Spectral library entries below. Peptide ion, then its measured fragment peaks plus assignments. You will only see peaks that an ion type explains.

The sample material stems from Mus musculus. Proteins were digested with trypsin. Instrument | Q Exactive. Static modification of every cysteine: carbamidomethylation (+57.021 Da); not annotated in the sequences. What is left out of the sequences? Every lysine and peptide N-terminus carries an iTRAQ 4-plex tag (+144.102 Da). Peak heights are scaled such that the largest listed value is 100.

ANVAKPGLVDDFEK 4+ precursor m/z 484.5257
120.081   77 F immonium
145.108   20 tag ion
155.081   12 PG internal
268.166   10 PGL internal
291.215   100 y1
330.189   14 b2
386.749   84 b5²⁺
401.264   13 a3
402.246   41 y2-H2O
420.257   79 y2
429.257   22 b3
463.787   57 b7²⁺
500.295   12 b4
520.329   34 b8²⁺
567.327   23 y3
597.286   10 PGLVDD internal
627.378   11 b10²⁺
682.352   10 y4
684.890   24 b11²⁺
797.379   11 y5
Reliability: very high, 99%

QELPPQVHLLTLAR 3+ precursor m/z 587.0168
110.071   68 H immonium
145.108   32 tag ion
158.092   12 y1-NH3
175.119   54 y1
246.156   29 y2
323.171   23 PPQ internal
359.240   15 y3
402.210   27 b2
412.260   12 y7²⁺
422.237   15 PPQV internal
460.289   15 y4
515.295   100 b3
573.372   53 y5
612.349   12 b4
622.877   20 y11²⁺
686.456   64 y6
823.515   45 y7
837.459   18 b6
922.585   14 y8
936.529   13 b7
1147.694   14 y10
Reliability: very high, 99%

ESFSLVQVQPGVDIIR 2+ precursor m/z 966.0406
120.081   26 F immonium
145.108   30 tag ion
175.119   54 y1
201.123   13 SL internal
228.134   26 VQ internal
246.158   31 a1
254.149   14 PGV internal
274.152   50 b1
361.184   22 b2
369.177   42 PGVD internal
401.287   73 y3
480.258   42 a3
482.261   24 PGVDI internal
490.243   16 b3-H2O
508.252   53 b3
567.288   14 a4
577.274   100 b4-H2O
595.286   66 b4
680.375   21 a5
690.357   54 b5-H2O
708.367   39 b5
752.428   16 y7-NH3
769.457   63 y7
807.437   27 b6
880.491   21 y8-NH3
897.516   16 y8
935.490   20 b7
996.583   29 y9
1107.614   19 y10-NH3
1124.638   41 y10
1223.712   39 y11
Reliability: very high, 99%

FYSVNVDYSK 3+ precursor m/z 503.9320
120.081   10 F immonium
136.076   50 Y immonium
145.108   23 tag ion
251.103   16 YS internal
291.215   98 y1
292.178   21 b1
378.247   100 y2
455.241   17 b2
514.278   8 a3
524.263   66 b3-H2O
541.311   68 y3
542.273   50 b3
613.348   8 a4
623.331   44 b4-H2O
638.327   9 y4-H2O
641.342   16 b4
656.338   46 y4
755.386   55 b5
Reliability: very high, 99%